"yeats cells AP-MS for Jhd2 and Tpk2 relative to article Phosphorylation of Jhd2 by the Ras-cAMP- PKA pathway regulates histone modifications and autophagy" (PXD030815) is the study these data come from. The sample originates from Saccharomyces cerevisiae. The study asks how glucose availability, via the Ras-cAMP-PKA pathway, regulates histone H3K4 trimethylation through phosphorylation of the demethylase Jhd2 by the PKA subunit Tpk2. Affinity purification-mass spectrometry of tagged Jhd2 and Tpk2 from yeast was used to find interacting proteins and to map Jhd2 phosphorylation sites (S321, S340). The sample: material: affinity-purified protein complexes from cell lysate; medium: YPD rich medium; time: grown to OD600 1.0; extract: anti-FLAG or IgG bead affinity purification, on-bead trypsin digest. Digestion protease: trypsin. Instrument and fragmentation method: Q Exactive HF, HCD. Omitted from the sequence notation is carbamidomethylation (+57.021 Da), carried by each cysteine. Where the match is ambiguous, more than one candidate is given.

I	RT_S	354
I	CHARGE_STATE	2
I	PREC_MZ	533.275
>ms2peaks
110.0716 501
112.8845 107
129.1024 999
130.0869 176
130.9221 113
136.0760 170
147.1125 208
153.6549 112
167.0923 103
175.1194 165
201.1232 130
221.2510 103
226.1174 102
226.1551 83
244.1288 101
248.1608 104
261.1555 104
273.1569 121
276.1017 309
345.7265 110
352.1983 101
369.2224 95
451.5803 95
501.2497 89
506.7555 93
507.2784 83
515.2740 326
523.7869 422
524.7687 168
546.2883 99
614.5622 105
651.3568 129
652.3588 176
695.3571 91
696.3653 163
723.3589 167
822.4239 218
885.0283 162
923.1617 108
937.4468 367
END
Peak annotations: {"y1 +K": 147.1125, "y2 +T": 248.1608, "y5 +SAT": 507.2784, "y7 +TD": 723.3589, "y8 +V": 822.4239, "y9 +D": 937.4468, "b2 +KD": 244.1288, "y1-H2O": 129.1024, "y1-NH3": 130.0869, "b2-H2O": 226.1174, "precursor-NH3(2+)": 524.7687}
Interpretation: KDVTDSATTK
Reliability: very high
Modifications: none; Formula: C43H76N12O19; Calculated mass: 1064.5350 Da; Explained intensity: 38%; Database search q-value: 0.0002; Source protein: Suppressor protein STM1 (STM1, P39015); Location: 74-83; Species: Saccharomyces cerevisiae; Measured neutral mass: 1064.535 Da; Termini: one end was not made by the enzyme